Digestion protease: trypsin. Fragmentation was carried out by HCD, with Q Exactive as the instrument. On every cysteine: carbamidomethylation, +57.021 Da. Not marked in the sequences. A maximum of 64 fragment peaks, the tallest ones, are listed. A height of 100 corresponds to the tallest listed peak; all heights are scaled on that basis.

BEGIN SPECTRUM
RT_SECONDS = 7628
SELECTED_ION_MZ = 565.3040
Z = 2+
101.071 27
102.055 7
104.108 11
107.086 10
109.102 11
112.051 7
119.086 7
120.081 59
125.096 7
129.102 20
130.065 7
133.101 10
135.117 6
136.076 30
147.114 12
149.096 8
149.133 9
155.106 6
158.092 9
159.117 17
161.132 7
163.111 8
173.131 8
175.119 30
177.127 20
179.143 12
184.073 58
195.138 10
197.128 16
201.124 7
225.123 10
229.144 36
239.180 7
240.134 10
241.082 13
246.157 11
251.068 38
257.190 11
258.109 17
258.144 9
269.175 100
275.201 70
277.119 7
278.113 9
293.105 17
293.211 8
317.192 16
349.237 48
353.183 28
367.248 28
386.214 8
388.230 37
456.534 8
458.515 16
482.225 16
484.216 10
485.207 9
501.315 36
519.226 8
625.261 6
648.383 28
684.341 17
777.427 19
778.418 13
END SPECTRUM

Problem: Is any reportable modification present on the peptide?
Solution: Yes, the following: cyclisation to pyroglutamate on the N-terminus.

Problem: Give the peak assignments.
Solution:
* 120.081 = Imm-F
* 388.230 = y4
* 501.315 = y5
* 175.119 = y1
* 353.183 = b3
* 648.383 = y6
* 101.071 = Imm-Q
* 777.427 = y7
* 197.128 = a2
* 482.225 = b4
* 317.192 = y3
* 246.157 = y2
* 225.123 = b2
* 158.092 = y1-NH3
* 102.055 = Imm-E

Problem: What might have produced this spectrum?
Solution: {"(pyro)-QLQEFLAAAR": "99%"}

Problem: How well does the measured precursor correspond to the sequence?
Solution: Taking 565.3037 as the calculated m/z, the error equals +0.6 ppm.

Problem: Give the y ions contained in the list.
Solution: y1, y2, y3, y4, y5, y6 and y7.

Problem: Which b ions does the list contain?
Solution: b2, b3 and b4.